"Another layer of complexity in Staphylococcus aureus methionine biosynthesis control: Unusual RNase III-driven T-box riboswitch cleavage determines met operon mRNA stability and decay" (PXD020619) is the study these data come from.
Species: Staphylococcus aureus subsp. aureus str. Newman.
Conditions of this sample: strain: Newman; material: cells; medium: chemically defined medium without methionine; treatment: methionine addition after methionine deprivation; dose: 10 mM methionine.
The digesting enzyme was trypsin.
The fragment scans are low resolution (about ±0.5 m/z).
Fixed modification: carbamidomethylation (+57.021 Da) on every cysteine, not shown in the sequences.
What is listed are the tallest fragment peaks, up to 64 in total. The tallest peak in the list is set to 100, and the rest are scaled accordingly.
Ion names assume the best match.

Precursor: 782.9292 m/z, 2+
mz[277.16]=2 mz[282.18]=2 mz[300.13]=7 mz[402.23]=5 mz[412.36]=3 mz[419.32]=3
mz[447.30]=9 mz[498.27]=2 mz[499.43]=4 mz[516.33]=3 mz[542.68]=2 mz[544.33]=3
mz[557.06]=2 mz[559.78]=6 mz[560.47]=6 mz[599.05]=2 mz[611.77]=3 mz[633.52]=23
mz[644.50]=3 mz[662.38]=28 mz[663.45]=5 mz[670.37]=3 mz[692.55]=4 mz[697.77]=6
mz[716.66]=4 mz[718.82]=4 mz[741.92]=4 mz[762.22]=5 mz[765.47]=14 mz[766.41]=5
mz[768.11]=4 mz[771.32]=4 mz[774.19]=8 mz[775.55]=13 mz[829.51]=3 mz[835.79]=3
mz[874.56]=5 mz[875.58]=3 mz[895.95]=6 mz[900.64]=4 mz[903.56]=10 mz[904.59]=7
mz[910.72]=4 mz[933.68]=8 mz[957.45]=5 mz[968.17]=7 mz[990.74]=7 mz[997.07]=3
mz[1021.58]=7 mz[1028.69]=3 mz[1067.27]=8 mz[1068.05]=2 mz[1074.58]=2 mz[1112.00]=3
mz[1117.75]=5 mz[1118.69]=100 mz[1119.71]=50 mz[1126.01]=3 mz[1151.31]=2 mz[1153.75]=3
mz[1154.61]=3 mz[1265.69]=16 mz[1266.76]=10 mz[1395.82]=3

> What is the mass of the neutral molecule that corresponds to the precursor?
Take the m/z, subtract 1.00728, multiply what remains by 2, and you get 1563.844 Da.

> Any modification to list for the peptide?
Yes. Reportable: a heavy SILAC label on K14.

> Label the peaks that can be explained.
{"y4+": 412.36, "y5+ +S": 499.43, "y6+ +Y": 662.38, "y7+ +I": 775.55, "y8+ +V": 874.56, "y9+ +F": 1021.58, "y10+ +P": 1118.69, "y11+ +F": 1265.69, "y11++": 633.52, "b3+ +GLE": 300.13, "b4+ +F": 447.30, "b5+ +P": 544.33, "b8+ +FVI": 903.56, "b10+ +YS": 1153.75, "b3-H2O+": 282.18, "a4+": 419.32, "a5+": 516.33, "b8+ isotope": 904.59, "y10+ isotope": 1119.71, "b10+ isotope": 1154.61, "y11+ isotope": 1266.76}

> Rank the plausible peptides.
GLEFPFVIYSGLSK(+8), high

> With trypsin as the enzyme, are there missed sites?
None were missed.

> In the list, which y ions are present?
y4, y5, y6, y7, y8, y9, y10 and y11.

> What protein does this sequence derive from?
ATP-dependent helicase/nuclease subunit A (addA, A6QFH8), residues 786 to 799.